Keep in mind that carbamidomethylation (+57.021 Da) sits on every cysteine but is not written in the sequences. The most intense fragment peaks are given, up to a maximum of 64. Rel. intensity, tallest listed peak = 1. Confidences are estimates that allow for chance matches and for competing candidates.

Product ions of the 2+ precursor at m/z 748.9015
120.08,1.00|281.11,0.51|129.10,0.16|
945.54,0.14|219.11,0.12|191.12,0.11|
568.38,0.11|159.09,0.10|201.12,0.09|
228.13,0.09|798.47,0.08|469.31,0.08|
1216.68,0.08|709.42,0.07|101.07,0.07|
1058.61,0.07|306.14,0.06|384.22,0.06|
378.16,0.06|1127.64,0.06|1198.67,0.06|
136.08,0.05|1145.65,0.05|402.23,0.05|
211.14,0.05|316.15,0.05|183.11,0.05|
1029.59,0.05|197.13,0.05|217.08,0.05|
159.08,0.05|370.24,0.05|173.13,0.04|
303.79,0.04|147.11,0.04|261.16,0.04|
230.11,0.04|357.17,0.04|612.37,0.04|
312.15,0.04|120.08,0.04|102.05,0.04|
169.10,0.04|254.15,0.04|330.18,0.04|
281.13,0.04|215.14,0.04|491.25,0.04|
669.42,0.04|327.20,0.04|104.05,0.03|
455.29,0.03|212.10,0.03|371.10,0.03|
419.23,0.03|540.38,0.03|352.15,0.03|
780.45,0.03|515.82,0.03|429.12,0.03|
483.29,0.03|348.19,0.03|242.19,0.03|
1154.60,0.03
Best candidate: not identified
Neutral mass: 1495.788 Da

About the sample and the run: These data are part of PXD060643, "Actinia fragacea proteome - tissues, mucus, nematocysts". Taxon: Actinia fragacea. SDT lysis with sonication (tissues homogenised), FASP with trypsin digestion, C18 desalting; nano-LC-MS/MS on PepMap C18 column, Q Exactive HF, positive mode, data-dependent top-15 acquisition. Sample conditions: extract: SDT buffer protein extract, trypsin digest. Digest: trypsin. Mass spectrometer: Q Exactive HF. Fragmentation method: HCD.